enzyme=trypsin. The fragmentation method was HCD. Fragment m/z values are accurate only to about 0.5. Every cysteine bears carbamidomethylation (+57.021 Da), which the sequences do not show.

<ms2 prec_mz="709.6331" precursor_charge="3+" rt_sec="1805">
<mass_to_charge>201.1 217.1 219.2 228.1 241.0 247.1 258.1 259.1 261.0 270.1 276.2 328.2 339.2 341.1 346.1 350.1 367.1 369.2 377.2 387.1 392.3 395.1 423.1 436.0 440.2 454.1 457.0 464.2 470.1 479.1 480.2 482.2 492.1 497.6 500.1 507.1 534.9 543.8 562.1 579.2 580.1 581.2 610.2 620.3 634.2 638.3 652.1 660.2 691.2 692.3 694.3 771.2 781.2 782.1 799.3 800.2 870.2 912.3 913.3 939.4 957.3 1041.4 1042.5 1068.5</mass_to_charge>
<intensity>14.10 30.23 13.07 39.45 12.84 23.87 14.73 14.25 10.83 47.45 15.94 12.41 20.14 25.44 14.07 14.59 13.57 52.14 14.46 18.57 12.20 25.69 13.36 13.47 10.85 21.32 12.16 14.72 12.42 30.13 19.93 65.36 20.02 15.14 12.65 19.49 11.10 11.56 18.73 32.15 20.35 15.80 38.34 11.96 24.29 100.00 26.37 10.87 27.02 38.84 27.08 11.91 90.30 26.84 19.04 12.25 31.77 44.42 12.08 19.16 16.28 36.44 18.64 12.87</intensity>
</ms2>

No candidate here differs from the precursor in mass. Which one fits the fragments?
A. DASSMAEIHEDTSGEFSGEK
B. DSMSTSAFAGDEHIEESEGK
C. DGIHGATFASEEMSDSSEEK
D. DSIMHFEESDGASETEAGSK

DGIHGATFASEEMSDSSEEK (C). Matching the b and y ions to the spectrum gives 5 for A, 1 for B, 18 for C and 3 for D.

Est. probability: 99%
Interpreted peaks: a3 or y2-H2O (258.1) | y2 or b6++ (276.2) | y3-H2O (387.1) | b4 (423.1) | b10++ (479.1) | y4 (492.1) | b11-H2O++ (534.9) | b11++ (543.8) | y5-NH3 (562.1) | y5 (579.2) | b7-H2O (634.2) | b7 (652.1) | y6 (694.3) | y7 (781.2) | y7 isotope (782.1) | b8 (799.3) | b8 isotope (800.2) | b9 (870.2) | y8 (912.3) | y8 isotope (913.3) | b10 (957.3) | y9 (1041.4) | y9 isotope (1042.5)